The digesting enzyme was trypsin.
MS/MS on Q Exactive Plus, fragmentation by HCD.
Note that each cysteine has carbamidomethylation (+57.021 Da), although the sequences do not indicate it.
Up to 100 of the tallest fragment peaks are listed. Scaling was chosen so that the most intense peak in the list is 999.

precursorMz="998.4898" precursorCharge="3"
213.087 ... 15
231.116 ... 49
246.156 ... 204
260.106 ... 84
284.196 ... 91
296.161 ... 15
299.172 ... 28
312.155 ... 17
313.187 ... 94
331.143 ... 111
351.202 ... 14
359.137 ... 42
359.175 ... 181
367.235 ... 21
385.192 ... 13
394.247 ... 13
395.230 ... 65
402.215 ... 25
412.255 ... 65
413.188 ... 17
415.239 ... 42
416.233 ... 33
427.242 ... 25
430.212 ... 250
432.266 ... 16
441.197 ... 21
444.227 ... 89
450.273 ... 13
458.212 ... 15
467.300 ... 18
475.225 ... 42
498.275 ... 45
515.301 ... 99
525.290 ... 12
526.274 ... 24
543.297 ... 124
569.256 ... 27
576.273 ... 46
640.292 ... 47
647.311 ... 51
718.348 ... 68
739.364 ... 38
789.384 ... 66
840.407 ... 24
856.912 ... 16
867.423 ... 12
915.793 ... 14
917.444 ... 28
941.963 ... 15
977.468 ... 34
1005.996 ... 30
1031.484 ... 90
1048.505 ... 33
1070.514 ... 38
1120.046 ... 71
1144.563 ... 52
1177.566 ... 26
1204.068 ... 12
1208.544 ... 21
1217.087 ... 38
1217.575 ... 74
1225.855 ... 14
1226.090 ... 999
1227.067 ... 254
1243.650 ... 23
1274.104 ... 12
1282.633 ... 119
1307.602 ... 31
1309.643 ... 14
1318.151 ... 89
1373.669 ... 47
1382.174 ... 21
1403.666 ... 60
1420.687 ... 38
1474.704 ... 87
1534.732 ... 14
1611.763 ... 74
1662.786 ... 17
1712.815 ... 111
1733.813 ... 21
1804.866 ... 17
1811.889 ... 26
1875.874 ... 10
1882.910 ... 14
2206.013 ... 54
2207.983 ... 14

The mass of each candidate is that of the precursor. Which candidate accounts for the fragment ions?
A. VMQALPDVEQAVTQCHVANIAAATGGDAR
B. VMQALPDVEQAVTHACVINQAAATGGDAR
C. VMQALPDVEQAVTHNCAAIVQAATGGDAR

Chosen: B (VMQALPDVEQAVTHACVINQAAATGGDAR). Matched b and y ions: 24 for A, 30 for B and 24 for C.

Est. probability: 99%
Marked peaks:
  1226.090 y24++
  430.212 b4
  246.156 y2
  359.175 b3
  543.297 b5
  1282.633 y25++
  331.143 MQA internal
  1712.815 y17
  515.301 a5
  313.187 QAL internal
  1031.484 y11
  1318.151 y26++
  444.227 MQAL internal
  1474.704 y15
  260.106 MQ internal
  1217.575 y24-NH3++
  1611.763 y16
  1120.046 y22++
  718.348 y8
  789.384 y9
  1403.666 y14
  1144.563 y12
  647.311 y7
  231.116 b2
  1373.669 y27-NH3++
  640.292 PDVEQA internal
  576.273 y6
  475.225 y5
  1070.514 y21++
  1217.087 y24-H2O++
  1005.996 y20++
  917.444 y10
  299.172 QAV internal
  569.256 PDVEQ internal
  1811.889 y18
  1177.566 y23++
  402.215 a4
  526.274 b5-NH3
  1243.650 y13
  441.197 PDVE internal
  1733.813 b16-NH3
  1382.174 y27++
  312.155 PDV internal
  413.188 b4-NH3
  856.912 y17++
  213.087 PD internal
  941.963 y19++
  1309.643 y26-NH3++
  1882.910 y19
  1274.104 y25-NH3++
  525.290 b5-H2O